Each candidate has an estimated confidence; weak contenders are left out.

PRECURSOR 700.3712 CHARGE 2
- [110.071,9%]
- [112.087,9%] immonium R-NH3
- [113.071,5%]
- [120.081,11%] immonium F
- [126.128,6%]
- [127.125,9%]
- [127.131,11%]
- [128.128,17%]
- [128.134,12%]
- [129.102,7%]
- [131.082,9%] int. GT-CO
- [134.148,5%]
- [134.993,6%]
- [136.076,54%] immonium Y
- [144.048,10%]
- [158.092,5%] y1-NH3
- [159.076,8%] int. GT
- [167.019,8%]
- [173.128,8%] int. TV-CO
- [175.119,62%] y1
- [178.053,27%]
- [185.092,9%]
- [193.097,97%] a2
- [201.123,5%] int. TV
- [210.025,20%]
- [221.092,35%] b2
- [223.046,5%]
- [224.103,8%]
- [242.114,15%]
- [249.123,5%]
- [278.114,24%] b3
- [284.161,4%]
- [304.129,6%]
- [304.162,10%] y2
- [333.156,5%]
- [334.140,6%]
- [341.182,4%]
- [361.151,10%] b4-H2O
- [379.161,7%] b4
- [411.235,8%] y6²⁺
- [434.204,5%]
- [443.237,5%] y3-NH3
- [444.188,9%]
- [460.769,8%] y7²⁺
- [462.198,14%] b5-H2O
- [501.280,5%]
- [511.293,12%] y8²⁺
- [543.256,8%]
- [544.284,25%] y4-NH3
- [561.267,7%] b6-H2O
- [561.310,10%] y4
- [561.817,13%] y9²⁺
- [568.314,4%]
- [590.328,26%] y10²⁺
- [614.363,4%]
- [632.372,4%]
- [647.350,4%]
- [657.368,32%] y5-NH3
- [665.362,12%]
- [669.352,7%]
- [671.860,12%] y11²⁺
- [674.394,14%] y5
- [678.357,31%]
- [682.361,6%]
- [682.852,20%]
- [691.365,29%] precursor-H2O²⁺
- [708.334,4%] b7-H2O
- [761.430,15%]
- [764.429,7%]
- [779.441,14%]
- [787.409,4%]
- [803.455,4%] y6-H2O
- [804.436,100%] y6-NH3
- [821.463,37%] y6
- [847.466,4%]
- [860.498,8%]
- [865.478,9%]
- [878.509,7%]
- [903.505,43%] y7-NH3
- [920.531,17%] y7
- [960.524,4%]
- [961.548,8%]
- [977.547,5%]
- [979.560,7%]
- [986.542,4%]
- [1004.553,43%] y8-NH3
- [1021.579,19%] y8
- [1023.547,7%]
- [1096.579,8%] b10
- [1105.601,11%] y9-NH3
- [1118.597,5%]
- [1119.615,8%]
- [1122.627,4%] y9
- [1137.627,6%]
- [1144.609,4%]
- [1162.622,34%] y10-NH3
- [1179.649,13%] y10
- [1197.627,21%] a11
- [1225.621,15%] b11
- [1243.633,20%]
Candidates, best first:
1. GYGTTVFITRER (near certain)
Theoretical neutral mass: 1398.7256 Da
Share of listed intensity explained: 66%
Bond coverage: 10 of 11
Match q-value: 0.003
Taxon: Mus musculus
Order not fixed by the main ion series: T9-R10

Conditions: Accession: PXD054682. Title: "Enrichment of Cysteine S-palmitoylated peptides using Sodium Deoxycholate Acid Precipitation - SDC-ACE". The study covers Acyrthosiphon pisum and Mus musculus. Recorded for this sample: material: tissue membrane protein fraction (pooled TMT mix of six tissues); tmt channels: kidney, heart, brain, liver, brown adipose tissue, white adipose tissue (2 replicates each), tissue mixture; extract: SDC-ACE enriched de-palmitoylated peptides; method: TMTpro labelling, high pH RP fractionation, Orbitrap Exploris 480, HCD; fraction: high pH fraction 01. The enzyme used for digestion was trypsin. Peptides were fragmented with HCD.